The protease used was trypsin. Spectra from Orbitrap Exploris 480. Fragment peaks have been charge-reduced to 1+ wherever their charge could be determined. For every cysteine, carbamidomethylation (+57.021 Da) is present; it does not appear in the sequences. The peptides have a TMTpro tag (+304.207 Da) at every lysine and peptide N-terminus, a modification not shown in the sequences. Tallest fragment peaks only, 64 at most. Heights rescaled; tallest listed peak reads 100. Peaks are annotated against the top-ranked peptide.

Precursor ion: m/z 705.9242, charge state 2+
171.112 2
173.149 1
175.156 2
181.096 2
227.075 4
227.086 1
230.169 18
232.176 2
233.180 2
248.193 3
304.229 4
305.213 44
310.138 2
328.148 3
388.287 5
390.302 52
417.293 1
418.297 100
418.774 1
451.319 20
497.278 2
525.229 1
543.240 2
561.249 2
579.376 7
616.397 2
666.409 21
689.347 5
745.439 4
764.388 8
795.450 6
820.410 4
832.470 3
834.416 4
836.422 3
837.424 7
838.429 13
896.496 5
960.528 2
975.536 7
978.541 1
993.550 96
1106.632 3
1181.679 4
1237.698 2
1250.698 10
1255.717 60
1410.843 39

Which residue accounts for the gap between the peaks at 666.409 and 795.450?
Gap: 129.041 | Match: glutamate (E) | Residue mass: 129.043

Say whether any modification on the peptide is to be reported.
Negative.

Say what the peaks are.
451.319 = y1, 579.376 = y2, 666.409 = y3, 795.450 = y4, 896.496 = y5, 993.550 = y6, 497.278 = y6 2+, 418.297 = b1, 616.397 = b3, 745.439 = b4, 832.470 = b5, 960.528 = b6, 975.536 = y6-H2O, 390.302 = a1, 1410.843 = p, 310.138 = internal PTE-H2O, 328.148 = internal PTE, 543.240 = internal PTESQ, 305.213 = whole tag

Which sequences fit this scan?
#1 IPTESQK, very high

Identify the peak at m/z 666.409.
The signal at m/z 666.409 corresponds to y3, namely the last 3 residues (SQK), charge 1+.

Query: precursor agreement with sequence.
The calculated m/z equals 705.9260; accordingly, the error equals -2.6 ppm.

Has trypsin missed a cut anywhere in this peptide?
No, none.